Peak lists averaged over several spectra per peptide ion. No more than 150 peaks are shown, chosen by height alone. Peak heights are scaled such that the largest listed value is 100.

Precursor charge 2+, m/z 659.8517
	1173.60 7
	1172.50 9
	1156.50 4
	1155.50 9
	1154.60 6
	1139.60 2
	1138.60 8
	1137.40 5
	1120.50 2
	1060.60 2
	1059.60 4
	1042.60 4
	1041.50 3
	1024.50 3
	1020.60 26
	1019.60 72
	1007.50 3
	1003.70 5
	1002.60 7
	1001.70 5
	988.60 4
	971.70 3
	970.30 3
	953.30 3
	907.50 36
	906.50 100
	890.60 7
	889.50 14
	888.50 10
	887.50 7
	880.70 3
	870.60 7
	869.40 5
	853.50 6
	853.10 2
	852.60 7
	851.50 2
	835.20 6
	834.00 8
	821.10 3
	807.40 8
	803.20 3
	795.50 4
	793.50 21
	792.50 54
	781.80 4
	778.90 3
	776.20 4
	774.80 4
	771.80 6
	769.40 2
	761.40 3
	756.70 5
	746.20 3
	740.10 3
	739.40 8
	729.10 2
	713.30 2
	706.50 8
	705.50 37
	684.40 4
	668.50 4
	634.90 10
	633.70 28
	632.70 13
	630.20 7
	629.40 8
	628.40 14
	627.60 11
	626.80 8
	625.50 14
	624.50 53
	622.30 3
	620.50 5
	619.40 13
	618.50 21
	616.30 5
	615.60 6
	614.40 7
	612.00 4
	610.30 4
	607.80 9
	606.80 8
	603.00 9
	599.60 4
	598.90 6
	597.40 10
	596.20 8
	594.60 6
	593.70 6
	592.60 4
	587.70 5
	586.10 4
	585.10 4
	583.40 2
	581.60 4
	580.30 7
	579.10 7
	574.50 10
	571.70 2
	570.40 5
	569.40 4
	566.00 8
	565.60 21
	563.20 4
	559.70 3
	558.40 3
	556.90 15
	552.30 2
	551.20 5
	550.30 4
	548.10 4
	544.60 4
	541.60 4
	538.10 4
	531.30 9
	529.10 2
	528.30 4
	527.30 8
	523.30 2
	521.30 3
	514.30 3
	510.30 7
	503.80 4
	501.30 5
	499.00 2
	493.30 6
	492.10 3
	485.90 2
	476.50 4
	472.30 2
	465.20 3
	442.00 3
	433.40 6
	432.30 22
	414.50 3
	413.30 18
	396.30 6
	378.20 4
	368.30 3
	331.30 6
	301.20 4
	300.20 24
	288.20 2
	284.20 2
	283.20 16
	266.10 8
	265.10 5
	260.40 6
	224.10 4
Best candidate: NGQLNSSSVTAIK
Match confidence: 0.99
Elemental formula: C54H95N17O21
Intensity explained: 48%
Cleavages seen: 12 of 12
Protein: UBP9-binding protein bun62 (bun62, Q10437)
Position in protein: 236-248
Ions assigned:
mz,ion
283.20,b3-NH3
300.20,b3
331.30,y3
396.30,b4-NH3
413.30,b4
432.30,y4
433.40,y4 iso1
527.30,b5
531.30,y5
574.50,y11++
597.40,b6-NH3
603.00,y12++
614.40,b6
618.50,y6
705.50,y7
706.50,y7 iso1
792.50,y8
793.50,y8 iso1
887.50,b9
888.50,y9-H2O
889.50,y9-NH3
890.60,y9-NH3 iso1
906.50,y9
907.50,y9 iso1
988.60,b10
1002.60,y10-NH3
1003.70,y10-NH3 iso1
1019.60,y10
1020.60,y10 iso1
1059.60,b11
1060.60,b11 iso1
1154.60,b12-H2O
1172.50,b12
1173.60,b12 iso1

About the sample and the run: Organism: Schizosaccharomyces pombe. Fragmentation | CID. Fragment m/z values are accurate only to about 0.5.